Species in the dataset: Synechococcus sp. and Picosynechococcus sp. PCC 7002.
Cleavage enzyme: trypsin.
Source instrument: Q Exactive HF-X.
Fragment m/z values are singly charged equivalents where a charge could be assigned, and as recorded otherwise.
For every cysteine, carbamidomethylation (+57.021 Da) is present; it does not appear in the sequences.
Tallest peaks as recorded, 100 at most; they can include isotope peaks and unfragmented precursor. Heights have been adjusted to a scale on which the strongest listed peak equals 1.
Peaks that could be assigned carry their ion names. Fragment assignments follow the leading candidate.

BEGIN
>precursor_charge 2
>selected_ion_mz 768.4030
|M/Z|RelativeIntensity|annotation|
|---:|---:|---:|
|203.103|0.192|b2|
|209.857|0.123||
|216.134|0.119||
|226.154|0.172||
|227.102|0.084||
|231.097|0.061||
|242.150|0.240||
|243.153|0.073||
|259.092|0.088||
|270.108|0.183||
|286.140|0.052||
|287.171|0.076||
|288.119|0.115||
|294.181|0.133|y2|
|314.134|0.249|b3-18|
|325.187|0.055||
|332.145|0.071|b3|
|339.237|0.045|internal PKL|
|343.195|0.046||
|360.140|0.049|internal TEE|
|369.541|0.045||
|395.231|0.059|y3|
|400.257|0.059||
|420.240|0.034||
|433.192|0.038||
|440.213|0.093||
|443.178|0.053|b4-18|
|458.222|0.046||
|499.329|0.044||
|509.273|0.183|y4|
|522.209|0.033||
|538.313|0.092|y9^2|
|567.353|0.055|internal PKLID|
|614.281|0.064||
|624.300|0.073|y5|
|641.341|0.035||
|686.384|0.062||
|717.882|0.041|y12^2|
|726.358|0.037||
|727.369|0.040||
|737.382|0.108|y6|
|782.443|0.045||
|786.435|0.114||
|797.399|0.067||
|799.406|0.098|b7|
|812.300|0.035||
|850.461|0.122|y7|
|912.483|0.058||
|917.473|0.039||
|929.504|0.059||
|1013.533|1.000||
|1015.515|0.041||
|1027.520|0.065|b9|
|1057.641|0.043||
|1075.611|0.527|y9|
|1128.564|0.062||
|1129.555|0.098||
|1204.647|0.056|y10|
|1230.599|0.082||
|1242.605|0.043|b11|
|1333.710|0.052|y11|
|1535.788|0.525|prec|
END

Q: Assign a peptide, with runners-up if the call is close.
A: TTEEPKLIDNTFK, firm

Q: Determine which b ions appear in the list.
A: b2, b3, b7, b9 and b11.

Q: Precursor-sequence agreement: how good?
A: The m/z calculates to 768.4012, so the error is +2.3 ppm.